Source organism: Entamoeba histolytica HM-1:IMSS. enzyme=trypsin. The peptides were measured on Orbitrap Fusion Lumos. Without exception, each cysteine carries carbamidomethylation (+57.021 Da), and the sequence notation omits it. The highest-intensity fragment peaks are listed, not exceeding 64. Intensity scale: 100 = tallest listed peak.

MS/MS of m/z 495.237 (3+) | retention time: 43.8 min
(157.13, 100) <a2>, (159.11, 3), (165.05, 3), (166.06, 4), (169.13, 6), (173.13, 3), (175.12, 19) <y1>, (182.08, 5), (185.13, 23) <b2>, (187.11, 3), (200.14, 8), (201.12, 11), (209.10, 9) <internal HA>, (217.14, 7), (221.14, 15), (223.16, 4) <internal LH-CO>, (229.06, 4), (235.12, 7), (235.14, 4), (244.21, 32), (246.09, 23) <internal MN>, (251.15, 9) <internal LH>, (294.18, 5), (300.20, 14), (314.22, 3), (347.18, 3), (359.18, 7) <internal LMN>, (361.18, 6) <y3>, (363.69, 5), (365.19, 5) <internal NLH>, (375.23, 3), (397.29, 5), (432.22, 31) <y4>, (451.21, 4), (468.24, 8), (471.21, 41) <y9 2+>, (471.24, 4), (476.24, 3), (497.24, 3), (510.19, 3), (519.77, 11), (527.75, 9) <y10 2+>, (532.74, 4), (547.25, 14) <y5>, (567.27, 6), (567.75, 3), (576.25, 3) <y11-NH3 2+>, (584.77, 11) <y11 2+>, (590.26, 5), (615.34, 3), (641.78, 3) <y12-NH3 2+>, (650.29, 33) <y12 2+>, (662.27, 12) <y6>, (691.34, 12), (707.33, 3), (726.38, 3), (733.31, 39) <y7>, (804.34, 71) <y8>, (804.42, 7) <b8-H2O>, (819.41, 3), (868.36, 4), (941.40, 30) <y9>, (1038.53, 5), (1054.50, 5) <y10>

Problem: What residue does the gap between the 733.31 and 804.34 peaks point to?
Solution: The residue mass of alanine (A) is 71.04, which matches the gap of 71.03.

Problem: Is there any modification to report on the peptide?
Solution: Modifications to report: none.

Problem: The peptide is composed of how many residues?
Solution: Peptide length = 14 residues.

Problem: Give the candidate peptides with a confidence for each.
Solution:
#1 ALMNLHAADDAGER | 99%

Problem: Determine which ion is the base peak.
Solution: It is a2 at m/z 157.13: the first 2 residues (AL), charge 1+, minus CO.

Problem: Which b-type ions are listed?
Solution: b2.

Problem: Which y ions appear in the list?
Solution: y1, y3, y4, y5, y6, y7, y8, y9, y10, y11 and y12.

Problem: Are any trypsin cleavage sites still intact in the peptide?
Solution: No, none.